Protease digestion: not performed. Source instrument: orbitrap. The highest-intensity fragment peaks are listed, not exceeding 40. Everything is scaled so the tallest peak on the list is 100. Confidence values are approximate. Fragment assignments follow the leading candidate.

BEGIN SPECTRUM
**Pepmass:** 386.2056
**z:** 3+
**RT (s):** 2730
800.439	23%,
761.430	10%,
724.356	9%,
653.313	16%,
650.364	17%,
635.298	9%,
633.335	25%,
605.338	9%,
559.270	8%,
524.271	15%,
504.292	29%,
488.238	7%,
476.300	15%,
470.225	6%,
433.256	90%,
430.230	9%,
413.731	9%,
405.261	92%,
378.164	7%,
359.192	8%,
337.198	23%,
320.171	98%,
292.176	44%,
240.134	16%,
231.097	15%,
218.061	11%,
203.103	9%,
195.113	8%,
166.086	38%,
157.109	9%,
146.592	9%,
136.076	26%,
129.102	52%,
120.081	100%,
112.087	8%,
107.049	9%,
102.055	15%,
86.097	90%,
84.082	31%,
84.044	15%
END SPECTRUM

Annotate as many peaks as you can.
Imm-E-H2O: 84.044
Imm-K-NH3: 84.082
Imm-L/I: 86.097
Imm-E: 102.055
Imm-R-NH3: 112.087
Imm-F: 120.081
Imm-Y: 136.076
y1: 166.086
internal TE-CO: 203.103
internal TE: 231.097
a2: 292.176
b2: 320.171
internal EKT: 359.192
y3-H2O: 378.164
a3: 405.261
internal AEKT: 430.230
b3: 433.256
a4: 476.300
b4: 504.292
y4: 524.271
a5: 605.338
b5: 633.335
y5-H2O: 635.298
y5: 653.313
y6: 724.356
b6: 761.430

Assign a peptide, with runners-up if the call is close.
RYIAEKTEF
Conf.: confident, 99%

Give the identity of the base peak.
m/z 120.081, ion Imm-F, the immonium ion of phenylalanine.